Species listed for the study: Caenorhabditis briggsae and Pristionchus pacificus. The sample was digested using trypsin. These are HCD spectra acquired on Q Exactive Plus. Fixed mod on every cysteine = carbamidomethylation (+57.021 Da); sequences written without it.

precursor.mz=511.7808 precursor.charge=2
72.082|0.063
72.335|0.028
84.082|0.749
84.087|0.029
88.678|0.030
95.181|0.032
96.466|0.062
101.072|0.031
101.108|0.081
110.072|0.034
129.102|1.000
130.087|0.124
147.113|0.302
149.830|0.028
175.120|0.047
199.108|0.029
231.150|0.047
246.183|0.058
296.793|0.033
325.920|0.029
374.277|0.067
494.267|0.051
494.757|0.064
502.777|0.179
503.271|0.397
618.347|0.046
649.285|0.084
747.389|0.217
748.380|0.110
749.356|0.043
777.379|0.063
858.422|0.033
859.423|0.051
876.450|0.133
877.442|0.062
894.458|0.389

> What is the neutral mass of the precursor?
It comes to 1021.547 Da, via (m/z − 1.00728) × 2.

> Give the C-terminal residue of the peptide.
K = lysine.

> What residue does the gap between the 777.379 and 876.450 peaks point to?
Peak-to-peak difference 99.071; matches valine (V), residue mass 99.068.

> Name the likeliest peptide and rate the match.
KFEEDKVK
Confidence: very strong, 99%

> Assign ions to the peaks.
[(147.11, "y1"), (246.18, "y2"), (374.28, "y3"), (618.35, "y5"), (747.39, "y6"), (894.46, "y7"), (649.29, "b5"), (777.38, "b6"), (876.45, "b7"), (129.10, "y1-H2O"), (130.09, "y1-NH3"), (859.42, "b7-NH3"), (101.11, "a1"), (502.78, "precursor-H2O 2+"), (503.27, "precursor-NH3 2+"), (72.08, "imm. V"), (84.08, "imm. K-NH3")]

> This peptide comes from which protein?
Heat shock protein 90 (WBGene00107635, A0A8R1YC69, Pristionchus pacificus), residues 533 to 540.

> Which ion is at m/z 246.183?
At m/z 246.183 the ion is y2, which denotes the last 2 residues (VK), charge 1+.

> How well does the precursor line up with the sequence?
That is an error of +2.6 ppm, since the calculated m/z is 511.7795.

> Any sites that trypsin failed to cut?
Missed sites: 2, after K1 and K6.